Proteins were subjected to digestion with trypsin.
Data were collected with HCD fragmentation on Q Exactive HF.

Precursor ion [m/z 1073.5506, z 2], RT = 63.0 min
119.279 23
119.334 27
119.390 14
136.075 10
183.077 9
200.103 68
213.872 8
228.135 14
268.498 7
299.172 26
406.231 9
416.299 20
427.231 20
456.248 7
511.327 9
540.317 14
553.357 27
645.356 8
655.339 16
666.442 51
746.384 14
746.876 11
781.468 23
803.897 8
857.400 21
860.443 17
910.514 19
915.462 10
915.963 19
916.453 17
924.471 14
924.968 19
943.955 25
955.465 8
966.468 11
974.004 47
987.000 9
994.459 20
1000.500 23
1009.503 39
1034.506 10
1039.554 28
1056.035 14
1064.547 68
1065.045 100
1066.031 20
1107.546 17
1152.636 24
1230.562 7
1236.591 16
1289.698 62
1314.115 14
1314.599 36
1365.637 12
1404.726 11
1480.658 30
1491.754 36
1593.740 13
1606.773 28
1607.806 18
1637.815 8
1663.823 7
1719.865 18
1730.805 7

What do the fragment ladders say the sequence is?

In neutral form, the 2+ precursor at m/z 1073.5506 has a mass of 2145.087 Da.

y series, C-terminal residue first, counted from water plus a proton (19.018):
y 416.299: +397.281 = a gap of unknown composition
y 553.357: +137.058 = H
y 666.442: +113.085 = L/I
y 781.468: +115.026 = D
y 910.514: +129.046 = E
y 1039.554: +129.040 = E
y 1152.636: +113.082 = L/I
y 1289.698: +137.062 = H
y 1404.726: +115.028 = D
y 1491.754: +87.028 = S
y 1606.773: +115.019 = D
y 1719.865: +113.092 = L/I
From the last y ion to the whole peptide (MH+): 426.23 = a gap of unknown composition

b series, read from the N-terminus, starting from a proton (1.007):
b2 200.103: +199.096 = possibly A + Q
b3 299.172: +99.069 = V
b4 427.231: +128.059 = Q
b5 540.317: +113.086 = L/I
b6 655.339: +115.022 = D
b8 857.400: +202.061 = possibly A + M, or C + V, or D + S
b9 994.459: +137.059 = H
b10 1107.546: +113.087 = L/I
b11 1236.591: +129.045 = E
b12 1365.637: +129.046 = E
b13 1480.658: +115.021 = D
b14 1593.740: +113.082 = L/I
b15 1730.805: +137.065 = H
The last b ion falls 397.28 short of MH+ minus water, which corresponds to a gap of unknown composition

Sequence with mass gaps: [199.096 Da]VQLDSDHLEEDLH[397.281 Da]. L stands for leucine or isoleucine, which have the same mass.

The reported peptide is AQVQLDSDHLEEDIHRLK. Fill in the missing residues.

AQ weighs 199.096, for the gap of 199.096.
RLK weighs 397.280, for the gap of 397.281.
Its calculated mass is 2145.081 Da, and the precursor gives 2145.087.

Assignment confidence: very strong, 99%
Fragment assignments:
y_3	416.299
y_4	553.357
y_5	666.442
y_6	781.468
y_7	910.514
y_8	1039.554
y_9	1152.636
y_10	1289.698
y_10++	645.356
y_11	1404.726
y_12	1491.754
y_12++	746.384
y_13	1606.773
y_13++	803.897
y_14	1719.865
y_14++	860.443
y_15++	924.471
y_16++	974.004
b_2	200.103
b_3	299.172
b_4	427.231
b_5	540.317
b_6	655.339
b_8	857.400
b_9	994.459
b_10	1107.546
b_11	1236.591
b_12	1365.637
b_13	1480.658
b_14	1593.740
b_15	1730.805
b_16++	943.955
b_17++	1000.500
y_15-H2O++	915.462
y_15-NH3++	915.963
b_2-NH3	183.077
a_9	966.468
p-H2O++	1064.547
p-NH3++	1065.045
internal-QV	228.135
internal-VQLD	456.248
y_15++ iso1	924.968